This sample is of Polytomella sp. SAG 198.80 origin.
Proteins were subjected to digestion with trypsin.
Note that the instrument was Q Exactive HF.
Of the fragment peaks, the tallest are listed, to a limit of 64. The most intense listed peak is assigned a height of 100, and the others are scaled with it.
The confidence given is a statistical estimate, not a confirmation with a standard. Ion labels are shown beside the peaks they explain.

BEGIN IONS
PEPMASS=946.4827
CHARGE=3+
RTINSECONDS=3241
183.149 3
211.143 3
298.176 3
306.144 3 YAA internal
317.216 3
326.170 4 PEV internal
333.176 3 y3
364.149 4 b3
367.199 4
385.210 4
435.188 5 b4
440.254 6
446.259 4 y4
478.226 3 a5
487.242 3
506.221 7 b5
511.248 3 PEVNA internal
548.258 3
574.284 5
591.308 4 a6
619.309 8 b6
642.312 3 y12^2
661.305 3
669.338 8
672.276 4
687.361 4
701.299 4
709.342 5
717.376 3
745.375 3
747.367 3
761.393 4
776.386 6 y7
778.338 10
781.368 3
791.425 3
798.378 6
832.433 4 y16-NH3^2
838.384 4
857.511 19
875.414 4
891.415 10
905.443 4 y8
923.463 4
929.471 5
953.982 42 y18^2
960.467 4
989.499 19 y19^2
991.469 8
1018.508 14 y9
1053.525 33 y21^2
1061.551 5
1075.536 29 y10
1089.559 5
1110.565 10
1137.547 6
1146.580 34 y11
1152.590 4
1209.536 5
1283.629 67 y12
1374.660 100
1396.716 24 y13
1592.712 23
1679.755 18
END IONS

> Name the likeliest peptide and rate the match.
AEYAALLGAAPEVNAIHAGLEC[Carbamidomethyl]GILGEK (confidence 99%)

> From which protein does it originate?
Peptidase M20 dimerisation domain-containing protein (PPAR00522_LOCUS15476, A0A7S0VFN2, Polytomella parva), residues 201 to 228.